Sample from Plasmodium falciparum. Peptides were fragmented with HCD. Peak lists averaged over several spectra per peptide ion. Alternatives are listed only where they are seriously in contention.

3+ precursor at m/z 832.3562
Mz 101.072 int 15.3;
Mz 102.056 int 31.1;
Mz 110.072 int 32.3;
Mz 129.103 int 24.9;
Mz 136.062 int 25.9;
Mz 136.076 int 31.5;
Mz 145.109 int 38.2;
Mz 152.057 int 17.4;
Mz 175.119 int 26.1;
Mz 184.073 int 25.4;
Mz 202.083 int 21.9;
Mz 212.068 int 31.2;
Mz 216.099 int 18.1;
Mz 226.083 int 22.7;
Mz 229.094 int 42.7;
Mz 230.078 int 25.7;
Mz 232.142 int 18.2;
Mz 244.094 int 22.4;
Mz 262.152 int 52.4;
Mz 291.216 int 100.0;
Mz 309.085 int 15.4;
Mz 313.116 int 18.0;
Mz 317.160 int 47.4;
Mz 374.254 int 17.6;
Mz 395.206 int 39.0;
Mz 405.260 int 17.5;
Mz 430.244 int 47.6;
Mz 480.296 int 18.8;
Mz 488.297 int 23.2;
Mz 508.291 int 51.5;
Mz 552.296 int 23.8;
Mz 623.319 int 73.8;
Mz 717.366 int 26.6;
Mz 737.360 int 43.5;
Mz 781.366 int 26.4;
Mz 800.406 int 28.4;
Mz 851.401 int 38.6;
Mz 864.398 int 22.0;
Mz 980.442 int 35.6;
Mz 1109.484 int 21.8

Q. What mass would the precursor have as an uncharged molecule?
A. Applying (m/z − 1.00728) × 3 yields 2494.047 Da.

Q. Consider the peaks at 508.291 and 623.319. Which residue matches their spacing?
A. The gap is 115.028, which matches aspartate (D), residue mass 115.027.

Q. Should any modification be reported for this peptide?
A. Yes. Modification(s): an iTRAQ 4-plex tag on the N-terminus, oxidation on M13, oxidation on M17 and an iTRAQ 4-plex tag on K18.

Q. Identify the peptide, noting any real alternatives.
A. [iTRAQ4plex]-SYLDNNEENSEQM[Oxidation]NDNM[Oxidation]K[iTRAQ4plex] (0.99)

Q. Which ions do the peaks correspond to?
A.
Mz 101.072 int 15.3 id imm Q;
Mz 102.056 int 31.1 id imm E;
Mz 110.072 int 32.3 id none;
Mz 129.103 int 24.9 id none;
Mz 136.062 int 25.9 id none;
Mz 136.076 int 31.5 id imm Y;
Mz 145.109 int 38.2 id whole tag;
Mz 152.057 int 17.4 id none;
Mz 175.119 int 26.1 id none;
Mz 184.073 int 25.4 id int. NS-18;
Mz 202.083 int 21.9 id int. NS;
Mz 212.068 int 31.2 id none;
Mz 216.099 int 18.1 id int. NE-28;
Mz 226.083 int 22.7 id int. NE-18;
Mz 229.094 int 42.7 id int. NN;
Mz 230.078 int 25.7 id int. DN;
Mz 232.142 int 18.2 id b_1;
Mz 244.094 int 22.4 id int. NE;
Mz 262.152 int 52.4 id none;
Mz 291.216 int 100.0 id y_1;
Mz 309.085 int 15.4 id none;
Mz 313.116 int 18.0 id none;
Mz 317.160 int 47.4 id none;
Mz 374.254 int 17.6 id y_2-64;
Mz 395.206 int 39.0 id b_2;
Mz 405.260 int 17.5 id none;
Mz 430.244 int 47.6 id none;
Mz 480.296 int 18.8 id a_3;
Mz 488.297 int 23.2 id y_3-64;
Mz 508.291 int 51.5 id b_3;
Mz 552.296 int 23.8 id y_3;
Mz 623.319 int 73.8 id b_4;
Mz 717.366 int 26.6 id y_5-64;
Mz 737.360 int 43.5 id b_5;
Mz 781.366 int 26.4 id y_5;
Mz 800.406 int 28.4 id none;
Mz 851.401 int 38.6 id b_6;
Mz 864.398 int 22.0 id y_6-64;
Mz 980.442 int 35.6 id b_7;
Mz 1109.484 int 21.8 id b_8